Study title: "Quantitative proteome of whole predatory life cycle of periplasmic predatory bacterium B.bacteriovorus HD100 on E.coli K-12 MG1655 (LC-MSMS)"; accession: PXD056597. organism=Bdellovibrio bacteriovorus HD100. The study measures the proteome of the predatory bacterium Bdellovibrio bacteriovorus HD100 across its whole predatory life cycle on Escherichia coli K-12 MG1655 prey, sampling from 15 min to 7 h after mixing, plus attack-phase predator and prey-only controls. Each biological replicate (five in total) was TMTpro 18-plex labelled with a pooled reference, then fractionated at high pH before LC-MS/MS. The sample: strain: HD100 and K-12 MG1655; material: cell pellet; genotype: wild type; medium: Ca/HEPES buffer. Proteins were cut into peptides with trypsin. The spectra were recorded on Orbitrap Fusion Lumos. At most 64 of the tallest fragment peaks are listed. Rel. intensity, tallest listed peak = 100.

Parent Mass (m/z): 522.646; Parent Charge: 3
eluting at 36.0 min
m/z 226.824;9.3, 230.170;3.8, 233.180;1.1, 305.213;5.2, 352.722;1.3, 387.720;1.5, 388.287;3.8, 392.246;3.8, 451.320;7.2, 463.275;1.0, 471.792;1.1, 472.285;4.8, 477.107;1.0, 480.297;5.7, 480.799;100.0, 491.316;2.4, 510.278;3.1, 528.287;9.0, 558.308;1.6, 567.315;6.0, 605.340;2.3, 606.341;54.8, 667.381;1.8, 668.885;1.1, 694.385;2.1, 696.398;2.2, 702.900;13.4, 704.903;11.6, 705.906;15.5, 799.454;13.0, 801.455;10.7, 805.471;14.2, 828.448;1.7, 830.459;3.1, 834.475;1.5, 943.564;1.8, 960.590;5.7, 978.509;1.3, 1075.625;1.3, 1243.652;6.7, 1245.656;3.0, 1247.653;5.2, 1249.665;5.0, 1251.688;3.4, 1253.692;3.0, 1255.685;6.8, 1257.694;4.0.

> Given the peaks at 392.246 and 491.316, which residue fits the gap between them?
Difference 99.070, in line with valine (V) (residue mass 99.068).

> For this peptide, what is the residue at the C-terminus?
It is lysine (K).

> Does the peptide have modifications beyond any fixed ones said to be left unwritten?
Yes. Modification list: a TMTpro tag on the N-terminus and a TMTpro tag on K9.

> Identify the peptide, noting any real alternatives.
(tmtpro)-SVDPAANRK(tmtpro) (0.99)

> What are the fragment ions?
- y1, 451.320
- y6, 960.590
- y6^2, 480.799
- y7, 1075.625
- b1, 392.246
- b2, 491.316
- b3, 606.341
- b8^2, 558.308
- y3-NH3^2, 352.722
- y6-NH3, 943.564
- y6-NH3^2, 472.285
- int(PAANR), 510.278
- cleaved tag, 305.213

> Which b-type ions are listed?
b1, b2, b3 and b8.